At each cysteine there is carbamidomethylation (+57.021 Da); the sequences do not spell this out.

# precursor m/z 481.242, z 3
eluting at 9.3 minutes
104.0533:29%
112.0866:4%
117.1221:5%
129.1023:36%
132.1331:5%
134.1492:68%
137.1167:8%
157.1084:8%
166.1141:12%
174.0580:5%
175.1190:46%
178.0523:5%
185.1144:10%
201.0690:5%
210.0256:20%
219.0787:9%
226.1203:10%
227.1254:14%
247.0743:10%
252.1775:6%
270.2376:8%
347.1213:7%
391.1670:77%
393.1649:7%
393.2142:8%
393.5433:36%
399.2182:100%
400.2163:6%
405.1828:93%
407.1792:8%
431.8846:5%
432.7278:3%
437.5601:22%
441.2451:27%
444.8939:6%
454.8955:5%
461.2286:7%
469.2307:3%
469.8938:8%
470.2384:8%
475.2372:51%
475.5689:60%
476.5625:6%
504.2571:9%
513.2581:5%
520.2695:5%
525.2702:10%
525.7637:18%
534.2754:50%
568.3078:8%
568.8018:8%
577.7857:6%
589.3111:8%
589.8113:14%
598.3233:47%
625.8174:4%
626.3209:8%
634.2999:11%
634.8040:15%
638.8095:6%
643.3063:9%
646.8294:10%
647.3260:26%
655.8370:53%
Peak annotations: y1 at 175.1190, y2^2 at 166.1141, y6^2 at 441.2451, y8^2 at 534.2754, y9^2 at 598.3233, y9^3 at 399.2182, y10^2 at 655.8370, y10^3 at 437.5601, b2 at 247.0743, b10^2 at 634.2999, y1-H2O at 157.1084, y6-NH3^2 at 432.7278, y8-H2O^2 at 525.2702, y8-NH3^2 at 525.7637, y9-NH3^2 at 589.8113, y10-H2O^2 at 646.8294, y10-NH3^2 at 647.3260, a2 at 219.0787, precursor-H2O^3 at 475.2372, precursor-NH3^3 at 475.5689, M immonium at 104.0533, R-NH3 immonium at 112.0866, b10^2 isotope at 634.8040
Best hit: MDKGEHRQERR
Posterior probability: 99%
Alternatives: nothing close
Share of listed intensity explained: 53% | Protein: RNA-binding protein EWS (EWSR1, Q01844) | Measured neutral mass: 1440.704 Da

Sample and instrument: The biological material was derived from Homo sapiens. Digestion was done with trypsin. Precursors were fragmented using HCD.